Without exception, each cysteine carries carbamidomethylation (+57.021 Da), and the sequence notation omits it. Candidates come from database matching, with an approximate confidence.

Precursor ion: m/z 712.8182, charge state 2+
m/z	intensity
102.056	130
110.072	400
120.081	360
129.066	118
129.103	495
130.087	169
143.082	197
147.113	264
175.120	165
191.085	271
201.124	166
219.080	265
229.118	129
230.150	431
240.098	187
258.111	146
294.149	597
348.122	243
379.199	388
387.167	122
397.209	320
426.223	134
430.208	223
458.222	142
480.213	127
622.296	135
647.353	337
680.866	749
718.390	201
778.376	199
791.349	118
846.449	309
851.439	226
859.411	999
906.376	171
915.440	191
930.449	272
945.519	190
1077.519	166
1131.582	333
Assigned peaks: 175.120 is y1, 859.411 is y7, 430.208 is y7^2+, 930.449 is y8, 1077.519 is y9, 219.080 is b2, 348.122 is b3, 191.085 is a2, 102.056 is Imm-E, 120.081 is Imm-F
ID: SMEFAPCQVEAR [0.85] / anything else [0.15]
Calculated mass: 1423.6224 Da
Precursor mass error: -0.4 ppm
Matched intensity: 29%
Bond coverage: 5 of 11
From protein: Nuclear pore membrane glycoprotein 210 (NUP210, Q8TEM1)
Precursor neutral mass: 1423.622 Da

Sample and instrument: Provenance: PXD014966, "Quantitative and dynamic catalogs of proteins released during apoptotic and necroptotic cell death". The sample was prepared from Homo sapiens. The peptides result from digestion with trypsin. The data were collected using HCD fragmentation.